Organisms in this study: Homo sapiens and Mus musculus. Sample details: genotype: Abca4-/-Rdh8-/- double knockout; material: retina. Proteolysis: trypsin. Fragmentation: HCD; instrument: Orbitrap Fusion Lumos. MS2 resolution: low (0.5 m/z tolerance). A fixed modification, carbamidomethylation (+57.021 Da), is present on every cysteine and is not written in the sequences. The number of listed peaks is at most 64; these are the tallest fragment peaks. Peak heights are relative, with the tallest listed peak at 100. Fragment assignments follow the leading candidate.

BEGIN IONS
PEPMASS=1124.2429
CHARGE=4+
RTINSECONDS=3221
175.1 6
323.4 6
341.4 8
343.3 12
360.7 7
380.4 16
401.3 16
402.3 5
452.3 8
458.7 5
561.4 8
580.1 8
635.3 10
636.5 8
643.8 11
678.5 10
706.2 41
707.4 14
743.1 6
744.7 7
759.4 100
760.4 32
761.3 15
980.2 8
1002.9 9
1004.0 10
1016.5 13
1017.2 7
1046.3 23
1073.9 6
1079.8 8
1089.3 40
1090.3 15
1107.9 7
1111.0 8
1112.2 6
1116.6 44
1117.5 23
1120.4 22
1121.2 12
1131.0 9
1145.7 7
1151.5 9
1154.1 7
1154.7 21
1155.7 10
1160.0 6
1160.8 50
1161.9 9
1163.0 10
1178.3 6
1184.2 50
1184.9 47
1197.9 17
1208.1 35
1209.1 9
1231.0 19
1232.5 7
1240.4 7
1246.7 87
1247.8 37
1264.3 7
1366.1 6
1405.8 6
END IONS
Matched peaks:
| m/z | ion |
|---|---|
| 175.1 | y1 |
| 401.3 | y3 |
| 561.4 | y4 |
| 759.4 | y6 |
| 380.4 | y6 2+ |
| 1016.5 | y9 |
| 744.7 | y13 2+ |
| 343.3 | b3 |
| 635.3 | b5 |
| 706.2 | b6 |
| 1246.7 | b22 2+ |
| 1184.2 | b31 3+ |
| 760.4 | y6 13C |
First choice: RADYEAPPQEAGVQCSCQHHAVWEEAQETLAADPTCPER (fairly high, 90%)
Modifications: only the fixed ones; Mass error: -1.6 ppm; Source protein: LBH domain containing 1 (Lbhd1, A0A087WPA0); Protein positions: 206-244; Taxon: Mus musculus; Neutral mass: 4492.942 Da; Residues whose order the peaks leave open: R1-D3, Y4-E5, P7-V22, W23-A26, Q27-L30, A32-D33, P34-T35, P37-E38